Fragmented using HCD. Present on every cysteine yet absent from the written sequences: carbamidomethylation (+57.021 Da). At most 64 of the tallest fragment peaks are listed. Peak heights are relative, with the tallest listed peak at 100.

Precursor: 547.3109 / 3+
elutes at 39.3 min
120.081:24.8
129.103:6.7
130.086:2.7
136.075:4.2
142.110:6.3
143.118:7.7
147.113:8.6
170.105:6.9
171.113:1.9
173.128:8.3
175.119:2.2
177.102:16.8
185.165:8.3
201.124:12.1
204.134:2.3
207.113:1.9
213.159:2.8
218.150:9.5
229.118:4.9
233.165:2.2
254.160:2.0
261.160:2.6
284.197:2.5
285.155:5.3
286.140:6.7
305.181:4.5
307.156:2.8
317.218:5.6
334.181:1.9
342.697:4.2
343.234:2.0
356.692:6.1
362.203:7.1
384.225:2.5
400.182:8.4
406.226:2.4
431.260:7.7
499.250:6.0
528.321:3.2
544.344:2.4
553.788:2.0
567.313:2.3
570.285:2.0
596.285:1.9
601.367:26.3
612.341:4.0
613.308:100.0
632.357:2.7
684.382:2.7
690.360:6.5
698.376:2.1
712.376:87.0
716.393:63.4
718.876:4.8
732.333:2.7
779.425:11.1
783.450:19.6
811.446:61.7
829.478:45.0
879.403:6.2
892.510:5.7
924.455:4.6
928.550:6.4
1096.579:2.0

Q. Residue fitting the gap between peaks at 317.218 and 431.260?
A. The separation is 114.042, consistent with asparagine (N) at residue mass 114.043.

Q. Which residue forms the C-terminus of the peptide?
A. Lysine, symbol K.

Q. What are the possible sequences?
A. RPPFDVVIDGLNVAK
Assignment confidence: confident, 99%

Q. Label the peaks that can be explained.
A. 120.081 imm(F) | 129.103 y1-H2O | 130.086 y1-NH3 | 143.118 internal GL-CO | 147.113 y1 | 171.113 internal GL | 185.165 internal VI-CO | 201.124 y2-NH3 | 213.159 internal VI | 218.150 y2 | 229.118 internal ID | 254.160 b2 | 285.155 internal GLN | 286.140 internal IDG | 307.156 b5++ | 317.218 y3 | 356.692 b6++ | 384.225 internal GLNV | 400.182 internal DGLN | 406.226 b7++ | 431.260 y4 | 544.344 y5 | 596.285 b5-NH3 | 601.367 y6 | 613.308 b5 | 684.382 a6 | 698.376 y7-H2O | 712.376 b6 | 716.393 y7 | 783.450 a7 | 811.446 b7 | 829.478 y8 | 928.550 y9 | 1096.579 b10

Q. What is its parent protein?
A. Mitochondrial ribonuclease P catalytic subunit (PRORP, O15091), residues 401 to 415.

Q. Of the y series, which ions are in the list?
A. y1, y2, y3, y4, y5, y6, y7, y8 and y9.